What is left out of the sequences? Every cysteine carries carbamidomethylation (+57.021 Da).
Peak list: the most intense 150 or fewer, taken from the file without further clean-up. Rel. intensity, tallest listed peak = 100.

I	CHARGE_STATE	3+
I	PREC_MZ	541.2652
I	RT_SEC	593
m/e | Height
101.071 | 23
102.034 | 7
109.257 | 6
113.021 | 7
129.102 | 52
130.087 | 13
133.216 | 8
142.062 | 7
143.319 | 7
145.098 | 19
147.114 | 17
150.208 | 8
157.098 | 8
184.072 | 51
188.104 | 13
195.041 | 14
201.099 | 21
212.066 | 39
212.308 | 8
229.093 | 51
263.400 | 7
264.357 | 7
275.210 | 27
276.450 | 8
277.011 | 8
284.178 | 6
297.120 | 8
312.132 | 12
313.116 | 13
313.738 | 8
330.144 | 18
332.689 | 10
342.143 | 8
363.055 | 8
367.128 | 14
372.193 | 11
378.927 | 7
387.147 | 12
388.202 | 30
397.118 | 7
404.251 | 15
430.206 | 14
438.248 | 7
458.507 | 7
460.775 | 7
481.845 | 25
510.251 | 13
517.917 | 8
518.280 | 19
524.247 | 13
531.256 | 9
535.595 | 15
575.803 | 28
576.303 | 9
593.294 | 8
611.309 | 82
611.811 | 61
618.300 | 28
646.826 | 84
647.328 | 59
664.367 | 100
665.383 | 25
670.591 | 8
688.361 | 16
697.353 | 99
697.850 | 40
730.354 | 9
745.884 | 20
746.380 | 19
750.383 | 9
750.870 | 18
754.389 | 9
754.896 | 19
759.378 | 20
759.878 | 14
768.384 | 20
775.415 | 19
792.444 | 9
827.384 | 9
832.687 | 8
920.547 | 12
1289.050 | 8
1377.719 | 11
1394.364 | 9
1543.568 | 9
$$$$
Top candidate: NNTAADDKQPYEKK
Assignment confidence: confident, 99%
Modified residues: none
Molecular formula: C68H108N20O26
Matched intensity: 55%
Bond coverage: 8 of 13
Protein match: High mobility group protein B1 (HMGB1, P09429)
Location: 134-147
Ions assigned: 101.071: immonium Q; 129.102: y1-H2O; 130.087: y1-NH3; 147.114: y1; 201.099: a2; 212.066: b2-NH3; 229.093: b2; 275.210: y2; 312.132: b3-H2O; 313.116: b3-NH3; 330.144: b3; 332.689: y5 2+; 388.202: y6-NH3 2+; 404.251: y3; 518.280: y8 2+; 535.595: parent-NH3 3+; 611.309: y10 2+; 611.811: y10 2+ iso1; 646.826: y11 2+; 647.328: y11 2+ iso1; 664.367: y5; 688.361: y12-H2O 2+; 697.353: y12 2+; 697.850: y12 2+ iso1

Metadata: The sample under study is from Homo sapiens. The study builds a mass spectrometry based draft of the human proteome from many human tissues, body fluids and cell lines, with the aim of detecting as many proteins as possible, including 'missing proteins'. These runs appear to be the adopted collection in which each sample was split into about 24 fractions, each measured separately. Ions fragmented via HCD.